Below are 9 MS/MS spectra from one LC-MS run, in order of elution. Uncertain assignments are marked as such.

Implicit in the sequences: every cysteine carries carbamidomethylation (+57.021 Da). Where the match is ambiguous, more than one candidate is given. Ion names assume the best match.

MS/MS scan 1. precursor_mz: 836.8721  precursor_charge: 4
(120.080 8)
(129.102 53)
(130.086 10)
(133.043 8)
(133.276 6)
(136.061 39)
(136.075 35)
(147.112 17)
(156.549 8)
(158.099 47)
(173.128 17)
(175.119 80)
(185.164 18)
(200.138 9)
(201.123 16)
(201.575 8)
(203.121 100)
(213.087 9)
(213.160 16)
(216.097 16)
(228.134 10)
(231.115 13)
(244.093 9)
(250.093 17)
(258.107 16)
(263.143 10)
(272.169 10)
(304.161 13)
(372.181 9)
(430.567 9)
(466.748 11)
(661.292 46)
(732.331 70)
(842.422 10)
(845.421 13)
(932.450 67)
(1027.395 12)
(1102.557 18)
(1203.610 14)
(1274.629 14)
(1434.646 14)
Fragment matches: 175.119 y1, 661.292 y5, 732.331 y6, 845.421 y7, 932.450 y8, 1102.557 y10, 1203.610 y11, 1274.629 y12, 1434.646 y13, 231.115 b2, 203.121 a2, 173.128 IS-28 internal, 200.138 VQ-28 internal, 201.123 IS internal, 216.097 SQ internal, 228.134 VQ internal, 244.093 NE internal, 372.181 LEE internal, 133.043 imm. C(cam)
Sequences that fit: {"MVQEQCCHSQLEELHCATGISLANEQDR isolated at M+1": "good, 90%"}
Modified residues: only the fixed ones
Matched intensity: 59%
Protein's organism: Homo sapiens

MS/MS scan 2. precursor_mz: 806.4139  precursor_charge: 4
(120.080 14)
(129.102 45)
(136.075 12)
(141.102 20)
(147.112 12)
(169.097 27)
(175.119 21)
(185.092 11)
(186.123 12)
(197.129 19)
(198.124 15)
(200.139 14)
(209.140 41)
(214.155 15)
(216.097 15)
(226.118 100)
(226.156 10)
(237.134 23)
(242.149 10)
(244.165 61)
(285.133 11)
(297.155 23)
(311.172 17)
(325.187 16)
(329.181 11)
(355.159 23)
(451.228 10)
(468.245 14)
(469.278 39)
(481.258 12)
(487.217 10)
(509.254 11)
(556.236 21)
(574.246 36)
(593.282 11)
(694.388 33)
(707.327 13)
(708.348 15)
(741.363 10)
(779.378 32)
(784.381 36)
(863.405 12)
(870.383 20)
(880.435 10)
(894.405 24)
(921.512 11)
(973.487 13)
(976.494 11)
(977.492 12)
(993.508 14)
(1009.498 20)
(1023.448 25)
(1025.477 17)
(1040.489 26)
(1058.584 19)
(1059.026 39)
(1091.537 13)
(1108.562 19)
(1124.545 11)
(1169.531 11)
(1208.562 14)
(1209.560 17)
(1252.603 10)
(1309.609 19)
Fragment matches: 147.112 y1, 244.165 y2, 469.278 y4, 694.388 y6, 921.512 y8, 1058.584 y9, 973.487 y17^2+, 185.092 b2, 574.246 b6, 784.381 b8, 1009.498 b10, 1108.562 b11, 129.102 y1-18, 226.156 y2-18, 556.236 b6-18, 1091.537 b11-17, 297.155 PAQ internal, 325.187 PQV internal, 451.228 QPQP internal, 487.217 PSSSQ internal, 120.080 imm. F
Sequences that fit: {"SPSSSQPLPQVPAPAQSQTQFHVQPQPQPK isolated at M+1": "good, 90%"}
Modified residues: none
Matched intensity: 37%
Protein's organism: Homo sapiens

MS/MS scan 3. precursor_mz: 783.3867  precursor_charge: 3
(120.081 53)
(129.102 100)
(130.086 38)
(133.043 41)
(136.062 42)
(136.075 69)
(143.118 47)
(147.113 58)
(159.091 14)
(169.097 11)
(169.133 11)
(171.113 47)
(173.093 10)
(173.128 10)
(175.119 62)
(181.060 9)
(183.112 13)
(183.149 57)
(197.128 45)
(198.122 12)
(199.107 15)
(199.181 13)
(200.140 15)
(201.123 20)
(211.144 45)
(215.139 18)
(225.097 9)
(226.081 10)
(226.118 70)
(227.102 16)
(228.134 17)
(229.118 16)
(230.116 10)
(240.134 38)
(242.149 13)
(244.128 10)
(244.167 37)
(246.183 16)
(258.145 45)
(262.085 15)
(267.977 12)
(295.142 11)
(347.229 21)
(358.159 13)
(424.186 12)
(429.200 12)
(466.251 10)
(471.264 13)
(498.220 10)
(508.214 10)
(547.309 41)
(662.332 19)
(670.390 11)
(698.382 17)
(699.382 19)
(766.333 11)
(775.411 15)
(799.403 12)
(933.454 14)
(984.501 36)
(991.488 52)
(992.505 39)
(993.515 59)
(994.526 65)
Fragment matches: 147.113 y1, 246.183 y2, 347.229 y3, 547.309 y5, 662.332 y6, 775.411 y7, 991.488 y9, 244.128 b2, 471.264 b5, 698.382 b7, 129.102 y1-18, 130.086 y1-17, 226.118 b2-18, 227.102 b2-17, 670.390 a7, 228.134 GGI internal, 358.159 ELD internal, 429.200 ELDA internal, 133.043 imm. C(cam), 699.382 b7 isotope
Sequences that fit: {"DKGGINLTATCPQSELDAETVK isolated at M+1": "good, 90%"}
Modified residues: only the fixed ones
Matched intensity: 35%
Protein's organism: Homo sapiens

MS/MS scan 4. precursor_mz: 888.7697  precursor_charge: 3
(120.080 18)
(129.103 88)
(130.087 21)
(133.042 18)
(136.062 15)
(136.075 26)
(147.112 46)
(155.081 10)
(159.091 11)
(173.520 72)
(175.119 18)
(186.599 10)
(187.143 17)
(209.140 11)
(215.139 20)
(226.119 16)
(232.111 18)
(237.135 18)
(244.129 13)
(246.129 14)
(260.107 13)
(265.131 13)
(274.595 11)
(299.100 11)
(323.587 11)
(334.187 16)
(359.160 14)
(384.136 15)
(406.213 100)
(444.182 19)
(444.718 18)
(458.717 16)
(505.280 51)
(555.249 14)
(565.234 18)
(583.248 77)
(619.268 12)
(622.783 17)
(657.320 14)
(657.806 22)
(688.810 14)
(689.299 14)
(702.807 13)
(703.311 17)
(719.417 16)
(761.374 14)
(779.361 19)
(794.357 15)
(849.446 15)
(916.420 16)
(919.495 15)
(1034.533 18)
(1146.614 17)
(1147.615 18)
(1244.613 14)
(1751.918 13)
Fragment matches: 147.112 y1, 406.213 y3, 505.280 y4, 719.417 y6, 919.495 y8, 1146.614 y10, 244.129 b2, 359.160 b3, 583.248 b5, 779.361 b7, 916.420 b8, 458.717 b8^2+, 622.783 b11^2+, 702.807 b12^2+, 129.103 y1-18, 130.087 y1-17, 226.119 b2-18, 565.234 b5-18, 555.249 a5, 187.143 TL-28 internal, 209.140 VH-28 internal, 215.139 TL internal, 232.111 VC-28 internal, 237.135 VH internal, 260.107 VC internal, 334.187 HPV internal, 133.042 imm. C(cam), 703.311 b12^2+ isotope, 1147.615 y10 isotope
Sequences that fit: {"KDDSHPVHVDNCILNAETLVCVK isolated at M+1": "good, 90%"}
Modified residues: only the fixed ones
Matched intensity: 62%
Protein's organism: Homo sapiens

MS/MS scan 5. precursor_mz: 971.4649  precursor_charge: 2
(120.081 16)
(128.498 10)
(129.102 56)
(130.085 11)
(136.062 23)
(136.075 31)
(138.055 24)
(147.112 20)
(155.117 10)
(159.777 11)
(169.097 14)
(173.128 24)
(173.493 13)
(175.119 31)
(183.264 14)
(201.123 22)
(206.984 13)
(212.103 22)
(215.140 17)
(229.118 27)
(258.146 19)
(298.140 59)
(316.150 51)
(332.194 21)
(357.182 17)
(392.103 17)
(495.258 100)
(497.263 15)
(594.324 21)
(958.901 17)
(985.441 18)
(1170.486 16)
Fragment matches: 147.112 y1, 332.194 y3, 495.258 y4, 594.324 y5, 985.441 y8, 1170.486 y10, 229.118 b2, 316.150 b3, 129.102 y1-18, 130.085 y1-17, 258.146 y2-17, 298.140 b3-18, 201.123 a2, 215.140 TL internal, 392.103 ACC internal, 136.075 imm. Y
Sequences that fit: {"LDSLQTLNACCAVYGQK isolated at M+1": "good, 90%"}
Modified residues: only the fixed ones
Matched intensity: 65%
Protein's organism: Homo sapiens

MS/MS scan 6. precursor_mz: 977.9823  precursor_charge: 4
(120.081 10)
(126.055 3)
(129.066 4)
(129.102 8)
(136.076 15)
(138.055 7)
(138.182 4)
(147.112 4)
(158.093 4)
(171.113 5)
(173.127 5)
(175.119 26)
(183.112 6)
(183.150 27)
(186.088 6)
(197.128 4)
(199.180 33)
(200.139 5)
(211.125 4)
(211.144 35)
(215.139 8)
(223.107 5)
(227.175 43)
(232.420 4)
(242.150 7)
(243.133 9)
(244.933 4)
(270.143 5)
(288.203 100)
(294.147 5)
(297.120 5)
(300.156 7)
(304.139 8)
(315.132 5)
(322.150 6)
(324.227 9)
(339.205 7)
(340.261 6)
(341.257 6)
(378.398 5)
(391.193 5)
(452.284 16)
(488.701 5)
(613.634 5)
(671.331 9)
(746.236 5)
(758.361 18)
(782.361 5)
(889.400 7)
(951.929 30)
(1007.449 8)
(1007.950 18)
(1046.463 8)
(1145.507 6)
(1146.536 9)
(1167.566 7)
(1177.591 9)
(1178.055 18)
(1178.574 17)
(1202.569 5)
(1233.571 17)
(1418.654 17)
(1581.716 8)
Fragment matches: 175.119 y1, 288.203 y2, 671.331 y5, 758.361 y6, 889.400 y7, 1146.536 y10, 1233.571 y11, 1418.654 y13, 1581.716 y14, 951.929 y17^2+, 227.175 b2, 340.261 b3, 158.093 y1-17, 782.361 y14-18^2+, 1007.449 y18-17^2+, 1167.566 b13-18, 199.180 a2, 129.066 GA internal, 171.113 LG internal, 183.150 PL-28 internal, 186.088 GQ internal, 211.144 PL internal, 215.139 LE-28 internal, 242.150 LQ internal, 243.133 LE internal, 297.120 EGQ-18 internal, 300.156 LEG internal, 304.139 PSH-18 internal, 315.132 EGQ internal, 322.150 PSH internal, 324.227 PLL internal, 339.205 QPL internal, 452.284 QPLL internal, 136.076 imm. Y, 1007.950 y18-17^2+ isotope
Sequences that fit: {"LLLEGQGESGGGSLGAQPLLQPSHYGQSGISMSHMDLR isolated at M+1": "good, 90%"}
Modified residues: none
Matched intensity: 75%
Protein's organism: Homo sapiens

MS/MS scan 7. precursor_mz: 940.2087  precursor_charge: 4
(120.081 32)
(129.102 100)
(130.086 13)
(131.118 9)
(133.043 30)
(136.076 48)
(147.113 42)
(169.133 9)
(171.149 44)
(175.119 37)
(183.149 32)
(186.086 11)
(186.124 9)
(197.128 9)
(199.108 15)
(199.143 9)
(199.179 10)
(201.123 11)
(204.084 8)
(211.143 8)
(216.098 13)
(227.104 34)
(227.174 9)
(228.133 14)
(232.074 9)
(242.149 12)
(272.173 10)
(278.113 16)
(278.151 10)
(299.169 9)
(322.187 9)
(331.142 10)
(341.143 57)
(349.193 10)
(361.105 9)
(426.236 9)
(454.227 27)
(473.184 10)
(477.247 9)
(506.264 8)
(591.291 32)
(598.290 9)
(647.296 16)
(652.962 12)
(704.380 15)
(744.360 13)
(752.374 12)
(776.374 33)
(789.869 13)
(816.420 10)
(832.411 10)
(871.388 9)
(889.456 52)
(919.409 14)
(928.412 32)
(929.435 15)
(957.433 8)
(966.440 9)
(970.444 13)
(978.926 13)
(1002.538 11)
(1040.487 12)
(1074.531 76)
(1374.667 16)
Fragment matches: 147.113 y1, 278.151 y2, 349.193 y3, 477.247 y4, 591.291 y5, 704.380 y6, 889.456 y8, 1074.531 y10, 199.143 b2, 752.374 b14^2+, 129.102 y1-18, 130.086 y1-17, 171.149 a2, 299.169 GLQ internal, 331.142 QAM internal, 341.143 PEN internal, 454.227 PENL internal, 133.043 imm. C(cam), 136.076 imm. Y
Sequences that fit: {"VVPENLGLQEGTHELCYNTACALIGQGQLNQAMK isolated at M+1": "good, 90%"}
Modified residues: only the fixed ones
Matched intensity: 49%
Protein's organism: Homo sapiens

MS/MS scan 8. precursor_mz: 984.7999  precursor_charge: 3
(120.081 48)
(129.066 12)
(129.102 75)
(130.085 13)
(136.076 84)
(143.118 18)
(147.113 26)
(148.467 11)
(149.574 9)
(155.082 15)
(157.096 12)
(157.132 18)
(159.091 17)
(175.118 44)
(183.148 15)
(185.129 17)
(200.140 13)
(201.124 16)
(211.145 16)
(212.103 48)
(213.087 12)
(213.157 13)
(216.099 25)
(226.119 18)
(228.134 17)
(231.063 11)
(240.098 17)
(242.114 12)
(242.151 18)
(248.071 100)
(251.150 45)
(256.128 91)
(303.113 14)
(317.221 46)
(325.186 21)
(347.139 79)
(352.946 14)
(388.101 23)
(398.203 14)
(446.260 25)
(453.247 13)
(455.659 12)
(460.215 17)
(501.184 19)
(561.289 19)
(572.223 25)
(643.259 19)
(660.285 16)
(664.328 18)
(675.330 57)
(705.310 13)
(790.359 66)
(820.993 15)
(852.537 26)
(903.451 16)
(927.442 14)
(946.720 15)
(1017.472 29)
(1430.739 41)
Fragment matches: 147.113 y1, 317.221 y3, 446.260 y4, 561.289 y5, 675.330 y6, 790.359 y7, 903.451 y8, 248.071 b2, 347.139 b3, 129.102 y1-18, 130.085 y1-17, 303.113 CAA internal, 120.081 imm. F
Sequences that fit: {"SCVLFNCAALASQIAAEQNLDNDEGLK isolated at M+1": "good, 90%"}
Modified residues: only the fixed ones
Matched intensity: 37%
Protein's organism: Homo sapiens

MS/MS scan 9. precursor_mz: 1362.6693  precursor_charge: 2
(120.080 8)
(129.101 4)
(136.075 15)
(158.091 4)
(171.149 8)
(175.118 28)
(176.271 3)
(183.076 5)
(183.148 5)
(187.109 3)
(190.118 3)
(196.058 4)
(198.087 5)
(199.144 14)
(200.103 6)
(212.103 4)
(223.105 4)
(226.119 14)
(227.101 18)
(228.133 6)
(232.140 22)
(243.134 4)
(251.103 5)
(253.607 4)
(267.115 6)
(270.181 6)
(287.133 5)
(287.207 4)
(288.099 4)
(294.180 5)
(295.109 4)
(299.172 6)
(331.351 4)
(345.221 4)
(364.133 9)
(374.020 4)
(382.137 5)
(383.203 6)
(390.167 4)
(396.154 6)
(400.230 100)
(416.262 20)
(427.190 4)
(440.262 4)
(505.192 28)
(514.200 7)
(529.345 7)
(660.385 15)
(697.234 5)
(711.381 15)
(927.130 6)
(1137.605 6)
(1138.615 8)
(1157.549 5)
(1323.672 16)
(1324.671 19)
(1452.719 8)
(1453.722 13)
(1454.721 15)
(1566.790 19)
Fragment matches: 175.118 y1, 232.140 y2, 345.221 y3, 416.262 y4, 529.345 y5, 660.385 y6, 1137.605 y10, 1323.672 y12, 1452.719 y13, 199.144 b2, 270.181 b3, 158.091 y1-17, 171.149 a2, 287.133 AQS internal, 299.172 VAQ internal, 136.075 imm. Y, 1138.615 y10 isotope, 1324.671 y12 isotope, 1453.722 y13 isotope, 1454.721 y13 2nd isotope
Sequences that fit: {"VVAQSTN[+0.9840]SEEIIEGEYNTVMLAIGR": "tentative, 50%", "VVAQ[+0.9840]STNSEEIIEGEYNTVMLAIGR": "speculative, 35%"}
The peaks do not settle the modification site.
Protein's organism: Homo sapiens

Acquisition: This sample is of Homo sapiens origin. Recorded for this sample: strain: primary fibroblasts; material: cell pellet; genotype: wild type; time: 0 days of labeling; growth state: confluent quiescent. Protein cleavage by trypsin. The peptide ions were fragmented by HCD.